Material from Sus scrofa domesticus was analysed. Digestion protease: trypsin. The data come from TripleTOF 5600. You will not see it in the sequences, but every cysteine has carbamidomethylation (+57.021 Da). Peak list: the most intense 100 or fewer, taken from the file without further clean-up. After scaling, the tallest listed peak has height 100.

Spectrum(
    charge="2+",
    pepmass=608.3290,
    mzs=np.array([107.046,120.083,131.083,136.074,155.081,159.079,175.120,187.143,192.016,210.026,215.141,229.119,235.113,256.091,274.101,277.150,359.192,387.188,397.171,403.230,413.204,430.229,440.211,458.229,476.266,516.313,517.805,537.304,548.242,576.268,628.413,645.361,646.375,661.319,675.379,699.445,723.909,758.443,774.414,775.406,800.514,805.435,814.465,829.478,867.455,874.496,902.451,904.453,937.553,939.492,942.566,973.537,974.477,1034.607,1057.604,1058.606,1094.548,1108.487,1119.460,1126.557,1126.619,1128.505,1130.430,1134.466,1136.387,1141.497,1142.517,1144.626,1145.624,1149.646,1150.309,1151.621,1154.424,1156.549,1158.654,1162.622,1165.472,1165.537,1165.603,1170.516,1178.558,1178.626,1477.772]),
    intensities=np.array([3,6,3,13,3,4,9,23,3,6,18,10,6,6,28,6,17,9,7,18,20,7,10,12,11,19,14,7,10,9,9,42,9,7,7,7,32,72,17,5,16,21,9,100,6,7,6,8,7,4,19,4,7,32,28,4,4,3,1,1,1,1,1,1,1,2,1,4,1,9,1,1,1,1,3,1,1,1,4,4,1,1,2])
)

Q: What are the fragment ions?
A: y1 +R 175.12 | y3 +ID 403.23 | y4 +L 516.31 | y5 +E 645.36 | y6 +L 758.44 | y7 +A 829.48 | y8 +L 942.57 | y9 +D 1057.60 | y10 +S 1144.63 | b2 +AS 159.08 | b3 +D 274.10 | b4 +L 387.19 | b5 +A 458.23 | y10-H2O 1126.62 | b3-H2O 256.09 | b5-H2O 440.21 | a2 131.08 | a4 359.19 | a5 430.23 | int DL 229.12 | y9 M+1 1058.61 | y10 M+1 1145.62

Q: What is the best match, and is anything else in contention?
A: ASDLALELIDR - 90%

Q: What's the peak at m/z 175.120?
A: The ion y1 accounts for m/z 175.120: the last residue (R), charge 1+.

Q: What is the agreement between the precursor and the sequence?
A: Expected m/z 608.3326; deviation -5.9 ppm.